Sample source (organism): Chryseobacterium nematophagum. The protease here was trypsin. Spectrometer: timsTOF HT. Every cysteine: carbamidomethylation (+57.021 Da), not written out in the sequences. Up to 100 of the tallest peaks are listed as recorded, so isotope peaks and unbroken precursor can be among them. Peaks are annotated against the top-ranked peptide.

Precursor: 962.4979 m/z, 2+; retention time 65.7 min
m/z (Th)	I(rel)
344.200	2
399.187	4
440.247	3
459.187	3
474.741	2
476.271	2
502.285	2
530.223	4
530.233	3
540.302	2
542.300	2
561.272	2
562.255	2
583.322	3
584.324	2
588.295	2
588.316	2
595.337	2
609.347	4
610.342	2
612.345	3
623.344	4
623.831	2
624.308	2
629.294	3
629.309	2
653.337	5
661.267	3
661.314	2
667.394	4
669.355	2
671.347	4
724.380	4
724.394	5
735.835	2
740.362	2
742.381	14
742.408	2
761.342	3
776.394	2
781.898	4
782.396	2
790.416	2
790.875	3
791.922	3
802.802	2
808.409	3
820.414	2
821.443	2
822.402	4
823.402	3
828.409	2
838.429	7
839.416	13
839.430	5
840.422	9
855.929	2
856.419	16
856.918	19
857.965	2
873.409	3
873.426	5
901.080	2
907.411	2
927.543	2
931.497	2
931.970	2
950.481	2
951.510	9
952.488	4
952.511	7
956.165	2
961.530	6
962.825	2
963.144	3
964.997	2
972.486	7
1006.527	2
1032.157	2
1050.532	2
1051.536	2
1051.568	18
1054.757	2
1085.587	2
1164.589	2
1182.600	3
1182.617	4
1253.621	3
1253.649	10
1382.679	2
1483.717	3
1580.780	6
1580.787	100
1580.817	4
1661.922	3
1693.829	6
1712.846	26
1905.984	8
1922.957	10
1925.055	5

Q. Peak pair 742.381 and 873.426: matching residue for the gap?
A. For a gap of 131.045, the match is methionine (M), with residue mass 131.040.

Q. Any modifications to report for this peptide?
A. Affirmative: deamidation on N11.

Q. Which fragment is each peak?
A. 344.200 b3, 399.187 int(PTEA), 476.271 y4, 542.300 b5, 623.344 y5, 629.294 int(PTEAMV), 653.337 b6-H2O, 671.347 b6, 724.380 b7-H2O, 724.394 y6, 742.381 b7, 781.898 y14-H2O(2+), 782.396 y14-H2O(2+) 13C, 822.402 y7-NH3, 823.402 y7-NH3 13C, 839.416 y7, 840.422 y7 13C, 856.419 y15(2+), 856.918 y15(2+) 13C, 873.426 b8, 952.488 y8, 972.486 b9, 1051.568 y9, 1085.587 b10, 1164.589 y10-H2O, 1182.600 y10, 1253.649 y11, 1382.679 y12, 1483.717 y13, 1580.787 y14, 1693.829 y15-H2O

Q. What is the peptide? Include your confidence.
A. VIMPTEAMVLN(+0.98)TFESIK
How sure: very high